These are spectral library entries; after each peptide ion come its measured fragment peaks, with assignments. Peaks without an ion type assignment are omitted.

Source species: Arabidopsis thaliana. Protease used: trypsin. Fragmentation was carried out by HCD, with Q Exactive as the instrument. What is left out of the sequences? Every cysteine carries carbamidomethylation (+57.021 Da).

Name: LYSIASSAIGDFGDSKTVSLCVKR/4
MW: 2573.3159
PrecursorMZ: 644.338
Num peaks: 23
249.160 65 a(2)
277.155 25 b(2)
346.177 32 b(3)-H2O
364.187 19 b(3)
562.310 12 y(4)
589.338 19 y(10) 2+
594.642 12 y(16) 3+
675.366 25 y(12) 2+
748.900 33 y(13) 2+
749.398 44 y(13) 2+ M+1
762.429 40 y(6)
806.408 18 y(14) 2+
825.912 11 y(15)-H2O 2+
834.920 100 y(15) 2+
861.500 20 y(7)
891.463 49 y(16) 2+
926.982 19 y(17) 2+
962.546 54 y(8)
970.497 22 y(18) 2+
1014.010 20 y(19) 2+
1014.515 27 y(19) 2+ M+1
1049.533 29 y(20) 2+
1177.656 12 y(10)
Confidence in the match: confident

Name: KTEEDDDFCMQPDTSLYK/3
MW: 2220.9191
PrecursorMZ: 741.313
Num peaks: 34
201.123 3 internal SL
213.088 5 internal PD
226.118 4 internal QP
260.106 5 internal MQ
296.124 3 internal PDT-H2O
310.176 12 y(2)
314.134 8 internal PDT
401.167 3 internal PDTS
412.213 14 y(7) 2+
420.135 3 internal CMQ
423.260 4 y(3)
467.235 6 y(8)-H2O 2+
510.292 7 y(4)
514.251 6 internal PDTSL
603.261 4 b(5)
611.339 17 y(5)
677.310 7 internal PDTSLY
718.285 7 b(6)
726.368 7 y(6)
805.402 4 y(7)-H2O
815.304 6 b(7)-H2O
823.417 100 y(7)
833.314 41 b(7)
933.471 5 y(8)-H2O
934.456 18 y(8)-NH3
951.484 6 y(8)
962.371 7 b(8)-H2O
980.382 28 b(8)
1082.516 12 y(9)
1122.408 3 b(9)-H2O
1140.412 25 b(9)
1242.543 3 y(10)
1271.462 7 b(10)
1399.516 4 b(11)
Confidence in the match: confident

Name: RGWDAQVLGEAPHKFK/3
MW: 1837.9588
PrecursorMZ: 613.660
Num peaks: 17
129.102 65 y(1)-H2O
130.086 6 y(1)-NH3
147.113 11 y(1)
363.214 14 internal PHK
407.205 14 b(7) 2+
515.237 44 b(4)
586.272 32 b(5)
656.387 38 y(5)
686.338 13 a(6)
714.331 100 b(6)
727.421 12 y(6)
773.391 11 b(14) 2+
785.409 26 a(7)
795.382 43 b(7)-H2O
813.405 67 b(7)
913.483 67 y(8)
1026.580 45 y(9)
Confidence in the match: confident

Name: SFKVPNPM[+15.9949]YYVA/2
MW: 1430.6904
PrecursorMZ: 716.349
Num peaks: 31
104.053 7 Imm-M
120.081 15 Imm-F
136.075 100 Imm-Y
189.123 20 y(2)
207.113 40 a(2)
212.103 16 internal PN
235.107 11 b(2)
235.143 17 internal YV-CO
245.095 26 internal PM[+15.9949]
263.138 11 internal YV
299.139 19 internal YY-CO
327.133 11 internal YY
352.189 4 y(3)
363.201 12 b(3)
385.714 15 b(7) 2+
408.155 18 internal PM[+15.9949]Y
434.273 5 a(4)
444.258 15 b(4)-H2O
450.718 5 b(8)-NH3 2+
456.190 13 internal PNPM[+15.9949]
459.230 33 b(8) 2+
462.270 49 b(4)
540.763 10 b(9) 2+
619.256 11 internal PNPM[+15.9949]Y
656.337 4 b(6)-NH3
670.286 10 internal PM[+15.9949]YYV
673.367 39 b(6)
759.329 9 y(6)
917.457 26 b(8)
1080.509 17 b(9)
1243.568 6 b(10)
Confidence in the match: confident

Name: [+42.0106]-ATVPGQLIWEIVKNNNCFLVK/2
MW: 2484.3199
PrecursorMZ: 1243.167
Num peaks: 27
186.087 5 internal GQ
197.093 26 b(2)-H2O
215.103 45 b(2)
246.181 8 y(2)
283.140 100 internal PGQ
296.161 39 b(3)-H2O
314.172 27 b(3)
359.270 8 y(3)
396.224 88 internal PGQL
506.331 10 y(4)
509.308 61 internal PGQLI
596.303 10 b(6)
695.390 20 internal PGQLIW
709.392 24 b(7)
780.408 12 y(6)
894.451 15 y(7)
1008.492 29 y(8)
1086.592 48 y(18) 2+
1136.585 55 y(9)
1235.656 28 y(10)
1348.746 28 y(11)
1477.798 36 y(12)
1646.844 10 y(13)-NH3
1663.855 66 y(13)
1776.948 27 y(14)
1890.016 17 y(15)
2172.177 41 y(18)
Confidence in the match: confident